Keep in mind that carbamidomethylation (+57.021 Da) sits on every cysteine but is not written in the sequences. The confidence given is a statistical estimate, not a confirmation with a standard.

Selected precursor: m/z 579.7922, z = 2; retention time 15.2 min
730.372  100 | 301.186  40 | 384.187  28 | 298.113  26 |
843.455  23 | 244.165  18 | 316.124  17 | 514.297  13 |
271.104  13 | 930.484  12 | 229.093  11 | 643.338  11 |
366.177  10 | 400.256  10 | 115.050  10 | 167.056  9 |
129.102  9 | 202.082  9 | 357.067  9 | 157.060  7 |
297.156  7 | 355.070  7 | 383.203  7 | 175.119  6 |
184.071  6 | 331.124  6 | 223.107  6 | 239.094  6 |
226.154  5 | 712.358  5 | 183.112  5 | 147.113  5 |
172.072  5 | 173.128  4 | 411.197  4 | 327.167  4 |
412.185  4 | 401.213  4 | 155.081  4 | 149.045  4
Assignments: [(147.113, "y1+"), (244.165, "y2+"), (301.186, "y3+"), (400.256, "y4+"), (514.297, "y5+"), (643.338, "y6+"), (730.372, "y7+"), (843.455, "y8+"), (930.484, "y9+"), (115.050, "b2+"), (229.093, "b3+"), (316.124, "b4+"), (129.102, "y1-H2O+"), (226.154, "y2-H2O+"), (712.358, "y7-H2O+"), (298.113, "b4-H2O+"), (411.197, "b5-H2O+"), (412.185, "b5-NH3+"), (155.081, "int GP"), (172.072, "int GN"), (184.071, "int NS-H2O"), (202.082, "int NS"), (331.124, "int SEN")]
Proposed peptide: GGNSISENVGPK
Est. probability: 0.99
Mass error: +1.9 ppm; Bond coverage: 10 of 11; Precursor neutral mass: 1157.570 Da

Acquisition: The protein sample was treated with trypsin for digestion. The mass spectrometer used was Q Exactive, with HCD as the fragmentation method.